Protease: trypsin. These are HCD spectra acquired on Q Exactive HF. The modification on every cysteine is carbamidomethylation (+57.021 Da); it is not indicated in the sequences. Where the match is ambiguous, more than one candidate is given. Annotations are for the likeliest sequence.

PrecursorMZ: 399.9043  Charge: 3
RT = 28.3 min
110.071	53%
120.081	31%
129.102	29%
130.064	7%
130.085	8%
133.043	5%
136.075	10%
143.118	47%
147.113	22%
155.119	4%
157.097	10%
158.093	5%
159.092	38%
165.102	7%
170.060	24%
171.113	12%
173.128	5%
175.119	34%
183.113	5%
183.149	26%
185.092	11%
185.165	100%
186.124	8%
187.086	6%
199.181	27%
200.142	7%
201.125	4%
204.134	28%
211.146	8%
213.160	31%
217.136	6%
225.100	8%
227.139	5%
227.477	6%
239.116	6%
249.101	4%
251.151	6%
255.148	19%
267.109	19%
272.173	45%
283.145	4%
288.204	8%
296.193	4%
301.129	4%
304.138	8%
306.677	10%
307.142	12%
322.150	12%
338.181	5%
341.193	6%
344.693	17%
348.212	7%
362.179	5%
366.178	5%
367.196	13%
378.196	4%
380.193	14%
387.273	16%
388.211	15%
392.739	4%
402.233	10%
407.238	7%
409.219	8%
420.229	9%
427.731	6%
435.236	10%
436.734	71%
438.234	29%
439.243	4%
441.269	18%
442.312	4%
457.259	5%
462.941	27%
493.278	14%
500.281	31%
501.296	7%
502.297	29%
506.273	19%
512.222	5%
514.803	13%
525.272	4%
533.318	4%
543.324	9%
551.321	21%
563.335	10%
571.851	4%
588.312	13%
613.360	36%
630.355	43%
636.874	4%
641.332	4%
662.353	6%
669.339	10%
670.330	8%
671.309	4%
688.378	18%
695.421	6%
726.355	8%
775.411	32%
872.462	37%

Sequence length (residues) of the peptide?
11 residues in total.

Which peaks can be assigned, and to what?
{"y1 +K": 147.11, "y2 +G": 204.13, "y3 +Y": 367.20, "y4 +A": 438.23, "y5 +L": 551.32, "y6 +H": 688.38, "y6++": 344.69, "y7 +S": 775.41, "y7++": 388.21, "y8 +P": 872.46, "y8++": 436.73, "y9++ +I": 493.28, "b2 +VI": 213.16, "y1-H2O": 129.10, "y1-NH3": 130.09, "y2-H2O": 186.12, "y8-H2O++": 427.73, "a2": 185.17, "internal-PSH-H2O": 304.14, "internal-PSH": 322.15, "internal-SHL": 338.18, "internal-SHLA": 409.22, "internal-IPSH": 435.24, "internal-PSHLA": 506.27, "internal-PSHLAY": 669.34, "Imm-H": 110.07, "Imm-Y": 136.08}

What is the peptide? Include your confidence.
VIIPSHLAYGK
Probability: 99%

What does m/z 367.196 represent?
m/z 367.196 is labelled y3, which refers to the last 3 residues (YGK), charge 1+.

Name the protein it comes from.
Peptidyl-prolyl cis-trans isomerase FKBP11 (FKBP11, Q2YDL5), residues 113 to 123.

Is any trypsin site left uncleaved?
It has none.